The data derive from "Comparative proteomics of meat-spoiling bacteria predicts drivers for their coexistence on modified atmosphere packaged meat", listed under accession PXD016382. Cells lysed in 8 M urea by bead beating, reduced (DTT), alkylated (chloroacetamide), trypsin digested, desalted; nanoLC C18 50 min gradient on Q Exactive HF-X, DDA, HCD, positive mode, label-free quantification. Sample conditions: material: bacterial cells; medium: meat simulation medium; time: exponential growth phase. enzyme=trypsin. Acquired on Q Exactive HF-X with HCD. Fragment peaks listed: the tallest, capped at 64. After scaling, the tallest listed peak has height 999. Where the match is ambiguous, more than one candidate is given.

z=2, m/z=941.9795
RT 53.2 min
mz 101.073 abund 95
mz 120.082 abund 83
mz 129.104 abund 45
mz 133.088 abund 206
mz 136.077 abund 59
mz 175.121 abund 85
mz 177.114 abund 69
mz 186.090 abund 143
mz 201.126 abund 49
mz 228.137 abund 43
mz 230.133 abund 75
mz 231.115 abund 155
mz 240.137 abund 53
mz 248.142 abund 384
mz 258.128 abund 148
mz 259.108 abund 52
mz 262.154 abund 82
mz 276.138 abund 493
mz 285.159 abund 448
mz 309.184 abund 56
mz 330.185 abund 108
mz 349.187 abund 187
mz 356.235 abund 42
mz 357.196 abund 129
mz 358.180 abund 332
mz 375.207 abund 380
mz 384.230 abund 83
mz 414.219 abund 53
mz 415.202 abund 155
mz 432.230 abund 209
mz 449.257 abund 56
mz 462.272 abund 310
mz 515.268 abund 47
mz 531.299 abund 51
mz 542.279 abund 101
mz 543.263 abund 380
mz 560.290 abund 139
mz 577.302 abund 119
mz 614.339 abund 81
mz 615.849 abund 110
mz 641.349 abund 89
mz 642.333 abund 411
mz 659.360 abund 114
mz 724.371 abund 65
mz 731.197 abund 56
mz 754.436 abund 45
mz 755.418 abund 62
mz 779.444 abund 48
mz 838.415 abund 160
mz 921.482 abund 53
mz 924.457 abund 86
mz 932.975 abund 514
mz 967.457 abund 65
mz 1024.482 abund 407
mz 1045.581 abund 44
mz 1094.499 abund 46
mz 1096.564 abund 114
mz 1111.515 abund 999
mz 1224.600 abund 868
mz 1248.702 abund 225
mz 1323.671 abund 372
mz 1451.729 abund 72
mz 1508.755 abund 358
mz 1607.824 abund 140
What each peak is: 101.07 -> a1; 120.08 -> immonium F; 175.12 -> y1; 186.09 -> int. GQ; 201.13 -> int. IS; 228.14 -> int. QV; 248.14 -> a2; 258.13 -> b2-H2O; 259.11 -> b2-NH3; 262.15 -> y2; 276.14 -> b2; 285.16 -> int. VGQ; 349.19 -> y3; 357.20 -> b3-H2O; 358.18 -> b3-NH3; 375.21 -> b3; 384.23 -> int. VGQV; 414.22 -> b4-H2O; 415.20 -> b4-NH3; 432.23 -> b4; 462.27 -> y4; 542.28 -> b5-H2O; 543.26 -> b5-NH3; 560.29 -> b5; 577.30 -> y5; 641.35 -> b6-H2O; 642.33 -> b6-NH3; 659.36 -> b6; 724.37 -> y6; 754.44 -> b7-H2O; 755.42 -> b7-NH3; 838.42 -> y7; 932.98 -> prec-H2O++; 967.46 -> y8; 1024.48 -> y9; 1111.52 -> y10; 1224.60 -> y11; 1323.67 -> y12; 1451.73 -> y13; 1508.76 -> y14; 1607.82 -> y15
Suggested sequence: QFVGQVISGENFDLSSR
Est. probability: 0.99
Also possible: none in contention
PTMs: none
Error: +11.9 ppm
Backbone bonds with an ion: 15 of 16
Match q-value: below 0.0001
From protein: Toxin-antitoxin system HicB family antitoxin (KIJ07_06445, A0ABS7V3T5)
Organism: Leuconostoc gelidum
Measured neutral mass: 1881.944 Da